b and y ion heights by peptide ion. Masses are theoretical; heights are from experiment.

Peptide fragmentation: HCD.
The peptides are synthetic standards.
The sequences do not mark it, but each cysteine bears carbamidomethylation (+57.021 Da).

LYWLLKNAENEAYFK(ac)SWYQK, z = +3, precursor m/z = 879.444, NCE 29
	147.113 (rel. 340) y1
	275.171 (rel. 290) y2
	277.155 (rel. 360) b2
	438.235 (rel. 559) y3
	441.229 (rel. 30) y6++
	463.234 (rel. 639) b3
	514.764 (rel. 180) y7++
	576.318 (rel. 340) b4
	596.295 (rel. 100) y8++
	623.335 (rel. 90) b10++
	624.314 (rel. 410) y4
	631.814 (rel. 30) y9++
	687.856 (rel. 360) b11++
	689.402 (rel. 200) b5
	711.346 (rel. 999) y5
	723.375 (rel. 70) b12++
	853.396 (rel. 30) y13++
	881.452 (rel. 719) y6
	931.540 (rel. 40) b7
	974.465 (rel. 80) y15++
	1002.577 (rel. 100) b8
	1028.520 (rel. 879) y7
	1031.007 (rel. 70) y16++
	1087.549 (rel. 20) y17++
	1131.620 (rel. 160) b9
	1180.589 (rel. 30) y18++
	1181.581 (rel. 210) b18++
	1191.583 (rel. 649) y8
	1245.663 (rel. 30) b10
	1262.620 (rel. 300) y9
	1445.742 (rel. 110) b12

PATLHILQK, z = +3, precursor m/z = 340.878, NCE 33
	147.113 (rel. 639) y1
	169.097 (rel. 519) b2
	260.648 (rel. 659) b5++
	270.145 (rel. 999) b3
	275.171 (rel. 340) y2
	317.190 (rel. 120) b6++
	319.703 (rel. 460) y5++
	376.245 (rel. 120) y6++
	383.229 (rel. 300) b4
	388.255 (rel. 779) y3
	426.769 (rel. 80) y7++
	462.287 (rel. 50) y8++
	501.340 (rel. 410) y4
	520.288 (rel. 969) b5
	633.372 (rel. 90) b6
	638.398 (rel. 370) y5
	751.482 (rel. 130) y6

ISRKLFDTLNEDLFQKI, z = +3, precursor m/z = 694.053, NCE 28
	132.102 (rel. 253) y1
	201.123 (rel. 119) b2
	260.197 (rel. 701) y2
	388.255 (rel. 179) y3
	430.753 (rel. 328) b7++
	481.277 (rel. 373) b8++
	535.324 (rel. 313) y4
	537.819 (rel. 731) b9++
	594.840 (rel. 283) b10++
	598.404 (rel. 89) b5
	648.408 (rel. 149) y5
	659.362 (rel. 358) b11++
	716.875 (rel. 999) b12++
	745.472 (rel. 179) b6
	763.435 (rel. 358) y6
	773.417 (rel. 790) b13++
	846.951 (rel. 611) b14++
	860.499 (rel. 268) b7
	892.477 (rel. 313) y7
	910.981 (rel. 805) b15++
	961.547 (rel. 119) b8
	975.028 (rel. 89) b16++
	1006.520 (rel. 835) y8
	1074.631 (rel. 119) b9
	1119.604 (rel. 134) y9
	1220.652 (rel. 89) y10

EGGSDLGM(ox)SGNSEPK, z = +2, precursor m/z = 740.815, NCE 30
	147.113 (rel. 60) y1
	187.071 (rel. 20) b2
	244.093 (rel. 30) b3
	244.166 (rel. 659) y2
	331.125 (rel. 20) b4
	446.152 (rel. 100) b5
	460.240 (rel. 70) y4
	518.242 (rel. 60) y10++
	559.236 (rel. 70) b6
	574.283 (rel. 30) y5
	631.305 (rel. 180) y6
	647.783 (rel. 20) y13++
	718.337 (rel. 430) y7
	865.372 (rel. 190) y8
	922.393 (rel. 999) y9
	1035.478 (rel. 280) y10
	1150.505 (rel. 140) y11

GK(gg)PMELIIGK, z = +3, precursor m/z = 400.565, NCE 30
	147.113 (rel. 260) y1
	204.134 (rel. 999) y2
	215.655 (rel. 40) y4++
	300.167 (rel. 210) b2
	317.218 (rel. 919) y3
	329.155 (rel. 40) b5++
	397.219 (rel. 60) b3
	430.302 (rel. 470) y4
	450.765 (rel. 310) y8++
	528.260 (rel. 120) b4
	543.386 (rel. 260) y5
	657.302 (rel. 270) b5
	672.429 (rel. 310) y6
	770.387 (rel. 170) b6
	803.470 (rel. 230) y7
	900.522 (rel. 50) y8

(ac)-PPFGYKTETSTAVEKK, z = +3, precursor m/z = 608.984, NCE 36
	147.113 (rel. 340) y1
	237.123 (rel. 260) b2
	275.208 (rel. 639) y2
	404.250 (rel. 280) y3
	441.213 (rel. 100) b4
	503.319 (rel. 210) y4
	574.356 (rel. 170) y5
	611.338 (rel. 100) y11++
	675.404 (rel. 130) y6
	721.380 (rel. 270) y13++
	762.436 (rel. 210) y7
	794.914 (rel. 260) y14++
	843.441 (rel. 999) y15++
	863.483 (rel. 270) y8
	992.526 (rel. 270) y9
	1093.573 (rel. 529) y10
	1221.668 (rel. 260) y11
	1441.753 (rel. 90) y13

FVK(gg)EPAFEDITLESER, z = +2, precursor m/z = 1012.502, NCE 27
	175.119 (rel. 20) y1
	247.144 (rel. 30) b2
	391.194 (rel. 60) y3
	489.282 (rel. 210) b3
	520.236 (rel. 30) y4
	618.325 (rel. 270) b4
	633.320 (rel. 30) y5
	703.844 (rel. 60) y12++
	734.368 (rel. 80) y6
	786.414 (rel. 20) b6
	847.452 (rel. 70) y7
	889.434 (rel. 230) y14++
	933.483 (rel. 40) b7
	938.968 (rel. 30) y15++
	962.479 (rel. 60) y8
	1091.521 (rel. 80) y9
	1177.552 (rel. 80) b9
	1238.590 (rel. 90) y10
	1290.636 (rel. 20) b10
	1309.627 (rel. 50) y11
	1406.680 (rel. 999) y12
	1535.722 (rel. 210) y13
	1777.860 (rel. 10) y14